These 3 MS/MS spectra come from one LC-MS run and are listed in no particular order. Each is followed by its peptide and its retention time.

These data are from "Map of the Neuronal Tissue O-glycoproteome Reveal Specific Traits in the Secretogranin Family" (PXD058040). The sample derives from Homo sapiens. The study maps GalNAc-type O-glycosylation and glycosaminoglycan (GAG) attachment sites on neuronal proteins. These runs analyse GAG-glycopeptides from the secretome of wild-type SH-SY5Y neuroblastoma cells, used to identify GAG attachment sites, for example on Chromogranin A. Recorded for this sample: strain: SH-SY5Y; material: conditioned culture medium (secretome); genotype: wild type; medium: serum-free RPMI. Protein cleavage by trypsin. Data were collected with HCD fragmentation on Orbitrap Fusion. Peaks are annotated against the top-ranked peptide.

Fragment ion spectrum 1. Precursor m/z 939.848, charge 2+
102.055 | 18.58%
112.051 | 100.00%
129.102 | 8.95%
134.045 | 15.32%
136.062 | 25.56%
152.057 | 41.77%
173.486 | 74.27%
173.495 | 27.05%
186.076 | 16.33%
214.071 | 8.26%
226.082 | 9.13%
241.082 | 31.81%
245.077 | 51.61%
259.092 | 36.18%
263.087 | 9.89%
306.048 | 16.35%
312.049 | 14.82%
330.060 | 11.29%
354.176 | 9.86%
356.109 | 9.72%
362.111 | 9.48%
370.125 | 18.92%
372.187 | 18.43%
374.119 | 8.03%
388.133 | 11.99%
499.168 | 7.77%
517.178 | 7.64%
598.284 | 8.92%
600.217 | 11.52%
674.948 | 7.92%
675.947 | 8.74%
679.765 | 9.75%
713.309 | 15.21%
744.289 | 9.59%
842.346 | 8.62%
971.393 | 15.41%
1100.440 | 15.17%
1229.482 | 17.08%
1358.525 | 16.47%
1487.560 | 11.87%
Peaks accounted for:
134.045: y1 +D
263.087: y2 +E
372.187: b3 +KNE
598.284: b5 +PE
713.309: b6 +D
842.346: b7 +E
971.393: b8 +E
1100.440: b9 +E
1229.482: b10 +E
1358.525: b11 +E
679.765: b11(2+)
1487.560: b12 +E
744.289: b12(2+)
245.077: y2-18
374.119: y3-18
354.176: b3-18
370.125: int EEE-18
388.133: int EEE
517.178: int EEEE
600.217: int PEDEE
102.055: imm(E)
Putative IDs:
1. KNEPEDEEEEEEEED [99%]
Elution time: 13.0 minutes

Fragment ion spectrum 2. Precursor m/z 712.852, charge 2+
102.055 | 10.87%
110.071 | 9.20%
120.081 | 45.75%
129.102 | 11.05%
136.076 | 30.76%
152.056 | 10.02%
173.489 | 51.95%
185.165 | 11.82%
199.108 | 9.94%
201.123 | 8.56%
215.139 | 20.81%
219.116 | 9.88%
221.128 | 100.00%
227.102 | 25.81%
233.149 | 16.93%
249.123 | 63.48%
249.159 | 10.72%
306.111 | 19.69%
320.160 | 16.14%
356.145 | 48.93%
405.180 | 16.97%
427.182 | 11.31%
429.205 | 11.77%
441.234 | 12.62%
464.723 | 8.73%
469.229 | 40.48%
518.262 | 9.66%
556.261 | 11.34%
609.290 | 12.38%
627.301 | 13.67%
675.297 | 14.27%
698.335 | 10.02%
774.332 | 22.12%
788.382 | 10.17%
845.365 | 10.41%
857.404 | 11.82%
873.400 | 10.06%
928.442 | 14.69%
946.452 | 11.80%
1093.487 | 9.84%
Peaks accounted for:
233.149: y2 +LT
249.123: b2 +TF
320.160: b3 +A
675.297: b6 +PEE
788.382: b7 +I
946.452: b9 +SA
1093.487: b10 +M[Oxidation]
102.055: y1-18
215.139: y2-18
857.404: b8-18
928.442: b9-18
221.128: a2
199.108: int PE-28
201.123: int IS
227.102: int PE
306.111: int SAM[Oxidation]
356.145: int PEE
405.180: int SAM[Oxidation]V
427.182: int APEE
469.229: int PEEI
556.261: int PEEIS
627.301: int PEEISA
120.081: imm(F)
Putative IDs:
1. TFAPEEISAM[Oxidation]VLT [99%]
Elution time: 43.7 minutes

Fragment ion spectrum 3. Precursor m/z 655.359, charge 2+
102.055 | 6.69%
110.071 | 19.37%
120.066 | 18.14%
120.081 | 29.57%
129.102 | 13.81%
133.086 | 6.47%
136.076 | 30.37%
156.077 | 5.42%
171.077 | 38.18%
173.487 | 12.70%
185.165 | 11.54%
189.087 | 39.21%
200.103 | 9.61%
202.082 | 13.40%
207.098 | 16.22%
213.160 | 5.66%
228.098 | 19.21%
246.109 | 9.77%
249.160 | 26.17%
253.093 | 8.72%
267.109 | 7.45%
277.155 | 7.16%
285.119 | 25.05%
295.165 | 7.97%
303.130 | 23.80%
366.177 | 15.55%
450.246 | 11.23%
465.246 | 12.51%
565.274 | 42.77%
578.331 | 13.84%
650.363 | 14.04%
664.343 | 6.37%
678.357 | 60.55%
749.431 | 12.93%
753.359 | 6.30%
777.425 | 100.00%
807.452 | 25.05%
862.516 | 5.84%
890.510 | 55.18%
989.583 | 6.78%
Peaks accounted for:
120.066: y1 +T
207.098: y2 +S
200.103: b2 +AQ
450.246: b4 +IH
565.274: b5 +D
678.357: b6 +L
777.425: b7 +V
890.510: b8 +L
989.583: b9 +V
102.055: y1-18
189.087: y2-18
246.109: y3-18
303.130: y4-18
650.363: a6
749.431: a7
862.516: a8
185.165: int LV-28
202.082: int GGS
213.160: int LV
253.093: int HD
366.177: int IHD
465.246: int HDLV
110.071: imm(H)
Putative IDs:
1. AQIHDLVLVGGST [99%]
Elution time: 33.2 minutes